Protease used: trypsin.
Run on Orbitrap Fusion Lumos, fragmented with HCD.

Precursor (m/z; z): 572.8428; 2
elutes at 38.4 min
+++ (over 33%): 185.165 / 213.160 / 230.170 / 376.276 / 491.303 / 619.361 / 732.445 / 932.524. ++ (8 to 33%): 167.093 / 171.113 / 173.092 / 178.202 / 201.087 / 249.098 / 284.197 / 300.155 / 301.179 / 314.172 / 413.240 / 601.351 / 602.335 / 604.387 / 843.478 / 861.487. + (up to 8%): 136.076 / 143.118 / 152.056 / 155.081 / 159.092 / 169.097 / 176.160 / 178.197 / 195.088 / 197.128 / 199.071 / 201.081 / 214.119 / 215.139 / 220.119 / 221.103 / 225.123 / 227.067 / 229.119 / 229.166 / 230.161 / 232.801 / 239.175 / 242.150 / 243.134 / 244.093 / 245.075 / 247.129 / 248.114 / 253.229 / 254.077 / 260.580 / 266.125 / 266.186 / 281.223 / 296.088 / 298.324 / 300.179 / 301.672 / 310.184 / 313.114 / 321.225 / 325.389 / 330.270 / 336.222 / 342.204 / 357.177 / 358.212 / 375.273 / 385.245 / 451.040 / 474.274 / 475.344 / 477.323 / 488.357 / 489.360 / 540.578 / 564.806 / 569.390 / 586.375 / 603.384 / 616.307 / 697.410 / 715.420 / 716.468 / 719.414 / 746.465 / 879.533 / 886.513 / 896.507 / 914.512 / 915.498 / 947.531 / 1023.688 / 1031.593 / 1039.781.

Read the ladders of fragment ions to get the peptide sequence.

Converting the precursor at m/z 572.8428 (2+) to neutral mass gives 1143.671 Da.

The y ladder begins at 19.018 (water plus a proton) and is read from the C-terminus:
y1 376.276: +357.258 = K(+229.16)
y2 491.303: +115.027 = D
y3 619.361: +128.058 = Q
y4 732.445: +113.084 = L/I
y5 861.487: +129.042 = E
y6 932.524: +71.037 = A
y7 1031.593: +99.069 = V
Beyond the last y ion, up to the whole peptide (MH+): 113.09 = L/I

b series, reading in from the N-terminus, initial value a proton (1.007):
b2 213.160: +212.153 = a gap that could be L/I + V
b3 284.197: +71.037 = A
b4 413.240: +129.043 = E

The peptide in the match is IVAELQDK(+229.16), at 1143.670 Da by calculation. The ladders do not distinguish L from I.

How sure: high, 99%
Fragment assignments: 143.118 is internal VA-CO | 171.113 is internal VA | 173.092 is internal AE-CO | 185.165 is a2 | 201.087 is internal AE | 213.160 is b2 | 215.139 is internal EL-CO | 225.123 is internal EL-H2O | 230.170 is intact tag | 242.150 is internal LQ | 243.134 is internal EL | 244.093 is internal QD | 266.186 is b3-H2O | 284.197 is b3 | 300.155 is internal VAE | 314.172 is internal AEL | 357.177 is internal LQD | 358.212 is y4-NH3²⁺ | 376.276 is y1 | 385.245 is a4 | 413.240 is b4 | 474.274 is y2-NH3 | 491.303 is y2 | 601.351 is y3-H2O | 602.335 is y3-NH3 | 619.361 is y3 | 715.420 is y4-NH3 | 732.445 is y4 | 843.478 is y5-H2O | 861.487 is y5 | 914.512 is y6-H2O | 915.498 is y6-NH3 | 932.524 is y6 | 1031.593 is y7